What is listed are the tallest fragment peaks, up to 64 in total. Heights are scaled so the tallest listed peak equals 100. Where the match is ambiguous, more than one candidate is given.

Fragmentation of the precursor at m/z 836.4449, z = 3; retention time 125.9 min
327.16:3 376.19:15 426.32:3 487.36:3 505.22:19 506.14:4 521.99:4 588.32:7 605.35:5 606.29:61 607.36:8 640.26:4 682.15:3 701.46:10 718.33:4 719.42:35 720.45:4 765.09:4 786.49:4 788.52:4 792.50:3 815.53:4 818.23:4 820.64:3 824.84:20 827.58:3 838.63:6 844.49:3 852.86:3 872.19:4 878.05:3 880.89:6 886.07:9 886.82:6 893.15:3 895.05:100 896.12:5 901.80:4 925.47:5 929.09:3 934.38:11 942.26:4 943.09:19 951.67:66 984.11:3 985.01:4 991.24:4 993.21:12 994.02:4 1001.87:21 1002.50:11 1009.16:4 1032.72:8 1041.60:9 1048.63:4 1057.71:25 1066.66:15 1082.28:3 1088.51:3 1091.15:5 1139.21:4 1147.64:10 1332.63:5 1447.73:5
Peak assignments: b3 (327.16), y1 (376.19), b4 (426.32), y2 (505.22), y2 M+1 (506.14), y3 (606.29), y3 M+1 (607.36), b6 (640.26), y4-18 or y10-18^2+ (701.46), y4 (719.42), y4 M+1 (720.45), y11^2+ (788.52), y5-17 (815.53), b14^2+ (838.63), y12^2+ (852.86), b15-18^2+ (886.07), b15^2+ (895.05), y13^2+ (934.38), b16^2+ (951.67), y14^2+ (991.24), b17-18^2+ (993.21), b17^2+ (1001.87), y15^2+ (1041.60), b18-18^2+ (1057.71), b18^2+ (1066.66), b9 (1088.51), y16^2+ (1091.15), y17^2+ (1147.64), b11 (1332.63), b12 (1447.73)
Best candidate: NVLVTLYERDEDNNLLTEK[TMT6plex]
Confidence: 99%
Calculated monoisotopic mass: 2506.3118 Da; Mass error: +0.4 ppm; Taxon: Homo sapiens; Observed mass: 2506.313 Da

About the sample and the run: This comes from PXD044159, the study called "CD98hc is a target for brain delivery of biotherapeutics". The sample derives from Homo sapiens. Digestion was done with trypsin. The fragmentation method was CID, and the measurements were made on Orbitrap Fusion. MS2 resolution: low (0.5 m/z tolerance).